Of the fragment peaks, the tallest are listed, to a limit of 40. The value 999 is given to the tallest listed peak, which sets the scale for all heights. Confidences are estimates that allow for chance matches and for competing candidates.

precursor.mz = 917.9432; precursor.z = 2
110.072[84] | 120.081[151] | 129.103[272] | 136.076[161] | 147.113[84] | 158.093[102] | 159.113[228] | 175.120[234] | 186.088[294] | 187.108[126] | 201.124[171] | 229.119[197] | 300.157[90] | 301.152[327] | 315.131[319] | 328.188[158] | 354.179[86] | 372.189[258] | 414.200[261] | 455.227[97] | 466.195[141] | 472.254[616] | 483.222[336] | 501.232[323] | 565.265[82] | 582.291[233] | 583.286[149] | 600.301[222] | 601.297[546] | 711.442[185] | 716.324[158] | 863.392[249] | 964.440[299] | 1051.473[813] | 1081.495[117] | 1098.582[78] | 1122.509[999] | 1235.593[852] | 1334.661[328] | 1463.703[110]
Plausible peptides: {"SVNAEVIASTFDEPAER": "firm, 99%"}
Modified residues: none
Theoretical neutral mass: 1833.8745 Da
Share of listed intensity explained: 87%
Cleavages seen: 13 of 16
Observed mass: 1833.872 Da
Ions assigned: y10 (1122.509); y11 (1235.593); y9 (1051.473); y4 (472.254); y5 (601.297); b5-H2O (483.222); y12 (1334.661); b3 (301.152); b5 (501.232); int NAE (315.131); y8 (964.440); int NA (186.088); int VNAE (414.200); b4 (372.189); y7 (863.392); y1 (175.120); b6-H2O (582.291); a2 (159.113); b6 (600.301); int EV (229.119); int EV-CO (201.124); y6 (716.324); F immonium (120.081); y5-H2O (583.286); b2 (187.108); y13 (1463.703); y1-NH3 (158.093); y4-NH3 (455.227); int AEV (300.157); b4-H2O (354.179)

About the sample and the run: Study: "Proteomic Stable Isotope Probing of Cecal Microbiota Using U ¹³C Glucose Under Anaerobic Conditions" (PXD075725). Sample conditions: organism: mouse cecal microbiota; treatment: 100% U-13C glucose labelling; medium: deoxygenated M9 medium with 0.3 g/L sodium thioglycolate; setting: anaerobic incubation. Digest: trypsin. MS/MS on Orbitrap Fusion Lumos, fragmentation by HCD.